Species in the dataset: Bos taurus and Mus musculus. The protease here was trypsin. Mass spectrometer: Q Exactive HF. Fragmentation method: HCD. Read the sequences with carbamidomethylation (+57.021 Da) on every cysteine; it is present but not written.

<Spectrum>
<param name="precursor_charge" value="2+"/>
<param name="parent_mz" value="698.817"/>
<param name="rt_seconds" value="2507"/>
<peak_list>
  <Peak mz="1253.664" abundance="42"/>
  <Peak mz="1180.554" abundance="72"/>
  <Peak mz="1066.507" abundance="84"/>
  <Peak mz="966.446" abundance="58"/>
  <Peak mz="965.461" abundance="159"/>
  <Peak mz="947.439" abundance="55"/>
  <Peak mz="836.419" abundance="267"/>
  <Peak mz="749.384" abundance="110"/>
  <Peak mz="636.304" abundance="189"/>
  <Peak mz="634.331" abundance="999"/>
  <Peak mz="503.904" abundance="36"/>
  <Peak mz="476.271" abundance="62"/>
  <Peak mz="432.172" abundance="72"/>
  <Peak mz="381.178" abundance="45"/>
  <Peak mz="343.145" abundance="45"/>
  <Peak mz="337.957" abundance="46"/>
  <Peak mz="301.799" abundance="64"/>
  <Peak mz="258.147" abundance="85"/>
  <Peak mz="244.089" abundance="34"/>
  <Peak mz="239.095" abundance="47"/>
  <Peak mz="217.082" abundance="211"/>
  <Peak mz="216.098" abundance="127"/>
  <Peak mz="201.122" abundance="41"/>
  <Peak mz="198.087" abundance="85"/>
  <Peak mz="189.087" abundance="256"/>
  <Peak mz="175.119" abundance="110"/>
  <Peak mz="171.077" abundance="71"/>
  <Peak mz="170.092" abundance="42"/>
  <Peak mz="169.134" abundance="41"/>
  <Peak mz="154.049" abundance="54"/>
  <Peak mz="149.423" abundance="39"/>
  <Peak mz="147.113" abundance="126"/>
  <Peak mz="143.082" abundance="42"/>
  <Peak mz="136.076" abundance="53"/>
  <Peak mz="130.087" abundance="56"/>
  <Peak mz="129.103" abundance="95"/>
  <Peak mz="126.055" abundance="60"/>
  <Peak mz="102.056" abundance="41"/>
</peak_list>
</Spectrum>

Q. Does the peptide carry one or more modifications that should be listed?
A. No reportable modification.

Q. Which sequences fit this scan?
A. SENTESICSLEK
Estimated confidence: very strong, 99%

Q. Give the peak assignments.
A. y7+ = 836.419 | a2+ = 189.087 | b2+ = 217.082 | y5+ = 636.304 | y8+ = 965.461 | NT internal = 216.098 | y1+ = 147.113 | y6+ = 749.384 | y1-H2O+ = 129.103 | NT-H2O internal = 198.087 | y2-H2O+ = 258.147 | y9+ = 1066.507 | b4+ = 432.172 | y10+ = 1180.554 | y4+ = 476.271 | y1-NH3+ = 130.087 | SI internal = 201.122 | immonium E = 102.056

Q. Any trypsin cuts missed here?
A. None.

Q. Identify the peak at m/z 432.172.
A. m/z 432.172: b4+, the first 4 residues (SENT), charge 1+.

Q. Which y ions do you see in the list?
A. y1, y4, y5, y6, y7, y8, y9 and y10.